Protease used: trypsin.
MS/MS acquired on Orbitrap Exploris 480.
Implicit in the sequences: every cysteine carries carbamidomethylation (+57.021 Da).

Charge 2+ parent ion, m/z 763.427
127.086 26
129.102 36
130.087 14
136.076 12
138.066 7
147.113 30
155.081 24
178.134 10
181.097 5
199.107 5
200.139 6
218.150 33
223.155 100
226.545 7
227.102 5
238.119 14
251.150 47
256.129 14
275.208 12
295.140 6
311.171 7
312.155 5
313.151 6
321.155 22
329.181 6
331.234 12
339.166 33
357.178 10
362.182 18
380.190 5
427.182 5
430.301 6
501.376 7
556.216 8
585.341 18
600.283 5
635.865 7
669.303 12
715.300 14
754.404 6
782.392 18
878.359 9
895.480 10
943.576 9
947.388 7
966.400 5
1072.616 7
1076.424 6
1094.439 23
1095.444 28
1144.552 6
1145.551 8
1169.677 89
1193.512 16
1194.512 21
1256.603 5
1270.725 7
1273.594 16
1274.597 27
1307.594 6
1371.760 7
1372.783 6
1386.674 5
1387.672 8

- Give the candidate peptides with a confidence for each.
  GPTTPEAEEILIKK, 0.99

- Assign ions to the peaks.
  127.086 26 a2
129.102 36 y1-H2O
130.087 14 y1-NH3
136.076 12 unknown
138.066 7 unknown
147.113 30 y1
155.081 24 b2
178.134 10 unknown
181.097 5 unknown
199.107 5 unknown
200.139 6 unknown
218.150 33 unknown
223.155 100 unknown
226.545 7 unknown
227.102 5 unknown
238.119 14 b3-H2O
251.150 47 unknown
256.129 14 b3
275.208 12 y2
295.140 6 unknown
311.171 7 unknown
312.155 5 unknown
313.151 6 unknown
321.155 22 unknown
329.181 6 a4
331.234 12 unknown
339.166 33 b4-H2O
357.178 10 b4
362.182 18 unknown
380.190 5 unknown
427.182 5 int(PEAE)
430.301 6 unknown
501.376 7 y4
556.216 8 unknown
585.341 18 y10^2+
600.283 5 unknown
635.865 7 y11^2+
669.303 12 int(PEAEEI)
715.300 14 unknown
754.404 6 unknown
782.392 18 unknown
878.359 9 unknown
895.480 10 unknown
943.576 9 y8
947.388 7 unknown
966.400 5 unknown
1072.616 7 y9
1076.424 6 unknown
1094.439 23 unknown
1095.444 28 unknown
1144.552 6 unknown
1145.551 8 unknown
1169.677 89 y10
1193.512 16 unknown
1194.512 21 unknown
1256.603 5 unknown
1270.725 7 y11
1273.594 16 unknown
1274.597 27 unknown
1307.594 6 unknown
1371.760 7 y12
1372.783 6 unknown
1386.674 5 unknown
1387.672 8 unknown

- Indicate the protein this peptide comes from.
  Glutamate dehydrogenase (Ferpe_1357, H9UD41), residues 328 to 341.

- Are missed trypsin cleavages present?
  1 missed: after K13.

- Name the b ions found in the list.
  b2, b3 and b4.

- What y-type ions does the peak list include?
  y1, y2, y4, y8, y9, y10, y11 and y12.